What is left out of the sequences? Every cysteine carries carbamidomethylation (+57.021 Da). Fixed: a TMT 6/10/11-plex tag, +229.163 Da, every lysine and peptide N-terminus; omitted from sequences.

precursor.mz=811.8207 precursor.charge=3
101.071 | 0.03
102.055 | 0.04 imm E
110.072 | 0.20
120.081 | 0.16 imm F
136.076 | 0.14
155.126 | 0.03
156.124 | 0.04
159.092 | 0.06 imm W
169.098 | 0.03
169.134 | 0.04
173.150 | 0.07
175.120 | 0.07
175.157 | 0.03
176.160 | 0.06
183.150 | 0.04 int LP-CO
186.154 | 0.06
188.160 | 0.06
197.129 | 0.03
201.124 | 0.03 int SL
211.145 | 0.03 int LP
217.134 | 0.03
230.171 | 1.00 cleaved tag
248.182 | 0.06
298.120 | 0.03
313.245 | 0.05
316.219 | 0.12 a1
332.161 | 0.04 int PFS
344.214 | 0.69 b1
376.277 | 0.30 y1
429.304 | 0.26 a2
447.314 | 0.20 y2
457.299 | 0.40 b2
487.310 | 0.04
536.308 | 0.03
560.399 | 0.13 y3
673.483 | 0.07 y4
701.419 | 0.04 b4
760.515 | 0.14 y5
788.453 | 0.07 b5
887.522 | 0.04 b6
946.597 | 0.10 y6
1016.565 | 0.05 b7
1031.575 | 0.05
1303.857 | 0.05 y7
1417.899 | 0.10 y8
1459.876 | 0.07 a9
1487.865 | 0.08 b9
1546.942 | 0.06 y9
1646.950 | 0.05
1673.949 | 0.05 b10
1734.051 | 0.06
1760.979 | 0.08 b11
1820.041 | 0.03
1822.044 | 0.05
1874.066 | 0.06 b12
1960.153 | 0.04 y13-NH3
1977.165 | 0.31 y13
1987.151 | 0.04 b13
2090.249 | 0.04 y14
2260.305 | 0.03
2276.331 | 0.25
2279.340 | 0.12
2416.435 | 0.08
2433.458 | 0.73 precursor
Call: NLPFSVENKWSLLAK, probability 99%
Chemical formula: C106[13C]12H188N23[15N]3O28 | Precursor error: +0.1 ppm | Share of listed intensity explained: 75% | Backbone bonds with an ion: 13 of 14 | Measured neutral mass: 2432.440 Da | Stretches of unproven order: P3-F4

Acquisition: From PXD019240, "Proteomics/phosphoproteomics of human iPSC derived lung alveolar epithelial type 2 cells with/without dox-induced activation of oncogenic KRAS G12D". The analysed material came from Homo sapiens. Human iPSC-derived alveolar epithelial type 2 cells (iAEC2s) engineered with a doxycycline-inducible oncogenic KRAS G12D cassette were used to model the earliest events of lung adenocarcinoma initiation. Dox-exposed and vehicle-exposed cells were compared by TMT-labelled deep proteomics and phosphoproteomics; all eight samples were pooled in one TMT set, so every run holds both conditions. Sample details: strain: iPSC line with NKX2-1 GFP and SFTPC tdTomato reporters; material: iPSC-derived alveolar epithelial type 2 cells; genotype: doxycycline-inducible KRAS G12D in AAVS1; extract: whole proteome; tmt mix: doxycycline vs vehicle. Proteins were proteolysed with trypsin. Run on Q Exactive HF-X. Note that fragments of known charge are reported as if singly charged.